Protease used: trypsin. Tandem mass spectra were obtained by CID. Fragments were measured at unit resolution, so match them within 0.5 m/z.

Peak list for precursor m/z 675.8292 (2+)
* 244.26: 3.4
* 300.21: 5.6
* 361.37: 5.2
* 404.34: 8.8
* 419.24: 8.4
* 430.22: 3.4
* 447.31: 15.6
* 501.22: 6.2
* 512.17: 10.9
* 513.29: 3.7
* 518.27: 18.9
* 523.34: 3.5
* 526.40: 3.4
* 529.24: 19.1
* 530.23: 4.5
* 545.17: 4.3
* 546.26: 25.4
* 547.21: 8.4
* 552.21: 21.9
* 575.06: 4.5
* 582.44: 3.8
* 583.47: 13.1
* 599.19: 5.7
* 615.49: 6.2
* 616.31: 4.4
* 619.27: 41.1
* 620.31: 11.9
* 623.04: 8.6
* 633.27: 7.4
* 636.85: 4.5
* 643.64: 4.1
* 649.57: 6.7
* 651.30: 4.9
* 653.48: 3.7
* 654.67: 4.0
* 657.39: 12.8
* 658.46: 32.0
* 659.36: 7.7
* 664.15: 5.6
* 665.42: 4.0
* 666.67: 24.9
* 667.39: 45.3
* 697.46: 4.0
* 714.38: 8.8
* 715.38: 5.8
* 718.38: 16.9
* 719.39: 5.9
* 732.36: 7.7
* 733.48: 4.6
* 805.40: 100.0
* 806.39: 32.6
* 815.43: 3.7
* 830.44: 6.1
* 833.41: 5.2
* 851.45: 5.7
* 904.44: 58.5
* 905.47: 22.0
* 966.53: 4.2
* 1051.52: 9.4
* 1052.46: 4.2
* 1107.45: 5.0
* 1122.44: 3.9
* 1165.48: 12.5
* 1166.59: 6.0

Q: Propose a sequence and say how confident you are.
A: GQNFVSVTNC[+57.0215]PK
P(correct): 0.99
Other candidates: none close

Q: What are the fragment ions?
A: y2 at 244.26; b3 at 300.21; y3 at 404.34; a4 at 419.24; b4-NH3 at 430.22; b4 at 447.31; y4-NH3 at 501.22; y4 at 518.27; y9++ at 526.40; b5-NH3 at 529.24; b5-NH3 13C at 530.23; b5 at 546.26; b5 13C at 547.21; y10++ at 583.47; y5 at 619.27; y5 13C at 620.31; b6 at 633.27; precursor-H2O++ at 666.67; b7-H2O at 714.38; y6 at 718.38; y6 13C at 719.39; b7 at 732.36; b7 13C at 733.48; y7 at 805.40; y7 13C at 806.39; b8-H2O at 815.43; b8 at 833.41; y8 at 904.44; y8 13C at 905.47; y9 at 1051.52; y9 13C at 1052.46; b10 at 1107.45; y10 at 1165.48; y10 13C at 1166.59

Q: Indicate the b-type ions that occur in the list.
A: b3, b4, b5, b6, b7, b8 and b10.

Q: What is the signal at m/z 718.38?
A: mz=718.38; ion=y6; description=the last 6 residues (VTNCPK), charge 1+

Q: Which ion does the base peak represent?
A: At m/z 805.40: y7, corresponding to the last 7 residues (SVTNCPK), charge 1+.